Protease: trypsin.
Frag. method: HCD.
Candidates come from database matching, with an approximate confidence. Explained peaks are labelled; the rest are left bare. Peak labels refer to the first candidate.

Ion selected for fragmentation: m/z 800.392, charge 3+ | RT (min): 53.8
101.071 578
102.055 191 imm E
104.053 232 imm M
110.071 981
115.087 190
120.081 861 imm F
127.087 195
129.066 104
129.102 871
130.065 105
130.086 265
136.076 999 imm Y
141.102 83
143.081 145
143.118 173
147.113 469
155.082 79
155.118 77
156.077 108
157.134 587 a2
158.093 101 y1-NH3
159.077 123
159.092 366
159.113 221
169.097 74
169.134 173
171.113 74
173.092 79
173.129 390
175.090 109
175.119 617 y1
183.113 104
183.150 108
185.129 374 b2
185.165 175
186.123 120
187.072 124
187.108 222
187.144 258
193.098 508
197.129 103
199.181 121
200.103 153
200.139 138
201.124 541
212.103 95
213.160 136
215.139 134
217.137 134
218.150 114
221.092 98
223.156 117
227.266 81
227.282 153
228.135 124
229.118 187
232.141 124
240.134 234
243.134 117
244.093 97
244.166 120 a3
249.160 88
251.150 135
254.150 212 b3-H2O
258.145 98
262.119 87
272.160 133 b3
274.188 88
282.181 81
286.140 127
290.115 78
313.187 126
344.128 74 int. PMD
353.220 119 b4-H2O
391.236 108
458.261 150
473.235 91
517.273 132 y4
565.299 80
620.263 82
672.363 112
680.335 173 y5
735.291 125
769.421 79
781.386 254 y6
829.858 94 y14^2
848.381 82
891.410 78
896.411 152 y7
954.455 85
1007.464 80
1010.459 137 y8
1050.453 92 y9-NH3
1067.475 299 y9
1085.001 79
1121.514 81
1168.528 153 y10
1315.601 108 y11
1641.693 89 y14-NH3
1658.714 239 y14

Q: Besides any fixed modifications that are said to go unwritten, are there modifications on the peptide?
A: None to report.

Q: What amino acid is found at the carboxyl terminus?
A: Arginine (R).

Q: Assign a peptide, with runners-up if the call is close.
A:
1. ALSVLEKPMDFTGNDTYNLDR 0.99

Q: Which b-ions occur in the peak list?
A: b2 and b3.

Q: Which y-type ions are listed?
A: y1, y4, y5, y6, y7, y8, y9, y10, y11 and y14.

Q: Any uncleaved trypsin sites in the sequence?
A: No, none.